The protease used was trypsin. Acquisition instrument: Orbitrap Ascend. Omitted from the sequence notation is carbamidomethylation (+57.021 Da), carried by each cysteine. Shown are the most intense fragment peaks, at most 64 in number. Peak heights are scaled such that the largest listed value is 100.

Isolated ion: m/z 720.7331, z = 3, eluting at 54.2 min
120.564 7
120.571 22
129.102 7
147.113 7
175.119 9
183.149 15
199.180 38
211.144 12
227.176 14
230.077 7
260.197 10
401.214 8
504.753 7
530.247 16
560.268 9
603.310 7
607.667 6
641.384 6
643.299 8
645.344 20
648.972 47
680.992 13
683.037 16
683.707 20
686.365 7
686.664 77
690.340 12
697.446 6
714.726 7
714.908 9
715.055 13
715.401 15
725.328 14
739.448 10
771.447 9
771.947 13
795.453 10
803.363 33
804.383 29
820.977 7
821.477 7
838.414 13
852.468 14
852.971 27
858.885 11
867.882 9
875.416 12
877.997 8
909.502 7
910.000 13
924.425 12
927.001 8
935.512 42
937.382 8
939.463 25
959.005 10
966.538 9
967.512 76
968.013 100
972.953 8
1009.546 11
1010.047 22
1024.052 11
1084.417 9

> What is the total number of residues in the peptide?
18 residues.

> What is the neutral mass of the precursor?
2159.177 Da. Working: subtract the proton mass 1.00728 from the m/z, then multiply by 3.

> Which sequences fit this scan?
- ILDNYLM[Oxidation]LEVKDRPVIGR (prob. 0.99)

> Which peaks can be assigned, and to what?
175.119: y_1, 199.180: a_2, 227.176: b_2, 641.384: y_11^2, 645.344: y_16^3, 683.037: y_17^3, 697.446: y_6, 714.726: p-H2O^3, 714.908: y_12^2, 715.055: p-NH3^3, 739.448: y_13-CH4SO^2, 771.447: y_13^2, 771.947: y_13^2+i, 795.453: y_7-NH3, 820.977: y_14-CH4SO^2, 821.477: y_14-CH4SO^2+i, 852.971: y_14^2, 877.997: y_15-CH4SO^2, 910.000: y_15^2, 935.512: y_16-CH4SO^2, 959.005: y_16-NH3^2, 967.512: y_16^2, 968.013: y_16^2+i, 1024.052: y_17^2